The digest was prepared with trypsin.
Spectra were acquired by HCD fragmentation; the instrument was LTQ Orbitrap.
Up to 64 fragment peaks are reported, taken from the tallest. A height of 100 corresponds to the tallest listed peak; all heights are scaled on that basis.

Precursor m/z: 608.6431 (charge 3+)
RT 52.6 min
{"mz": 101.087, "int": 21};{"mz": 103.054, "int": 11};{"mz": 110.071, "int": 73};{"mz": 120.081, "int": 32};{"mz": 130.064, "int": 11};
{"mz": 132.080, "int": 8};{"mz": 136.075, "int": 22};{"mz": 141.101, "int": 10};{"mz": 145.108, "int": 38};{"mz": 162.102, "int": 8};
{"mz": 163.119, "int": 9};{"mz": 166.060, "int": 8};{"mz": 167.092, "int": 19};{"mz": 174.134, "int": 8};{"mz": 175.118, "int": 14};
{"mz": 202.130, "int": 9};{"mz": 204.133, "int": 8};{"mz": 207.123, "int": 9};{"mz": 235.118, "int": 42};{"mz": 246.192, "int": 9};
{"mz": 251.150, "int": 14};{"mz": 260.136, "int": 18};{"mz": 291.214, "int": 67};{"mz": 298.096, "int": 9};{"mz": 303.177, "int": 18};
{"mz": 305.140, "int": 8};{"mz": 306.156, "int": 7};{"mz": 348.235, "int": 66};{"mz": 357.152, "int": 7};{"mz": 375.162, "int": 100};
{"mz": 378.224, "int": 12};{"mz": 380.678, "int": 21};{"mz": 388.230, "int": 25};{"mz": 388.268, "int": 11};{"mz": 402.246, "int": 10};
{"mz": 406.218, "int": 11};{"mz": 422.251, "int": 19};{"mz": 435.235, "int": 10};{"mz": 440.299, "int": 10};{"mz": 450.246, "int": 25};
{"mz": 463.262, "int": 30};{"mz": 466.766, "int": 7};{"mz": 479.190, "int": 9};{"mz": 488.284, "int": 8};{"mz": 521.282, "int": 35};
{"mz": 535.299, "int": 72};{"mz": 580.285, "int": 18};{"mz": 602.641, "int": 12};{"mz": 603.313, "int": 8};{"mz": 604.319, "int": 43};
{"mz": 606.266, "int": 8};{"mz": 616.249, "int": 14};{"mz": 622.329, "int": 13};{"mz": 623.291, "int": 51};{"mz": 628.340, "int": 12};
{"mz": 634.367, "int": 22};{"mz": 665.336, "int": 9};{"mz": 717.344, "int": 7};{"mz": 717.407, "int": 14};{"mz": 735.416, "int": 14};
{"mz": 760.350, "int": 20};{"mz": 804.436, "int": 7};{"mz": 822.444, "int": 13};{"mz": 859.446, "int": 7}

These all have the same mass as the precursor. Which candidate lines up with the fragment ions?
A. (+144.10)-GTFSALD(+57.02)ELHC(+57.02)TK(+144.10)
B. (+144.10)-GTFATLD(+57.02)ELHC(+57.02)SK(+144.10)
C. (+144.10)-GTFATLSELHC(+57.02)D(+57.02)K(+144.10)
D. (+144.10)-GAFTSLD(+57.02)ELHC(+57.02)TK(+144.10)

Answer C: (+144.10)-GTFATLSELHC(+57.02)D(+57.02)K(+144.10). b and y ion matches: 4 for A, 7 for B, 12 for C and 3 for D.

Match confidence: highly likely, 90%
Ions assigned:
- immonium H, 110.071
- immonium F, 120.081
- whole tag, 145.108
- a1, 174.134
- b1, 202.130
- int. LH, 251.150
- y1, 291.214
- int. HC(+57.02), 298.096
- b2, 303.177
- y4++, 380.678
- a3, 422.251
- b3, 450.246
- y2, 463.262
- b4, 521.282
- parent-H2O+++, 602.641
- b5-H2O, 604.319
- y3-NH3, 606.266
- b5, 622.329
- y3, 623.291
- b6-H2O, 717.407
- b6, 735.416
- y4, 760.350
- b7-H2O, 804.436
- b7, 822.444